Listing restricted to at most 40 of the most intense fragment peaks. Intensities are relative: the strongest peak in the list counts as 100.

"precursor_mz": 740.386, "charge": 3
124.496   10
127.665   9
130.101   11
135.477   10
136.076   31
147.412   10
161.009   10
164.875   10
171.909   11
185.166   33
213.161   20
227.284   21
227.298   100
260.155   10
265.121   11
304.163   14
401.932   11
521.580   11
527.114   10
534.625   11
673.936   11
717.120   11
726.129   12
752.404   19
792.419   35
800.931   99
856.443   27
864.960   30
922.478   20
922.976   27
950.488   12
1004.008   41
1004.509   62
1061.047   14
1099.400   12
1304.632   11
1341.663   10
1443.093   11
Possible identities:
1. VLYDQPPEFFRPALLEER | 0.90
PTMs: none | Chemical formula: C104H155N25O29 | Matched intensity: 55% | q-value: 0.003 | Residues whose order the peaks leave open: V1-L2, P7-E16, E17-R18
Explained peaks: immonium Y at 136.08, a2 at 185.17, b2 at 213.16, y2 at 304.16, y12²⁺ at 752.40, y13-NH3²⁺ at 792.42, y13²⁺ at 800.93, y14-NH3²⁺ at 856.44, y14²⁺ at 864.96, y15²⁺ at 922.48, y15²⁺ M+1 at 922.98, y16²⁺ at 1004.01, y16²⁺ M+1 at 1004.51

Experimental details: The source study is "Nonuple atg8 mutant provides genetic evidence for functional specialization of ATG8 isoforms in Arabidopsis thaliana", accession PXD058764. The analysed material came from Arabidopsis thaliana. The sample: strain: Col-0; material: seedlings, 7-day-old; extract: streptavidin pull-down of biotinylated proteins, on-bead trypsin digest. Peptides were generated by digestion with trypsin. MS/MS on Orbitrap Exploris 480, fragmentation by HCD.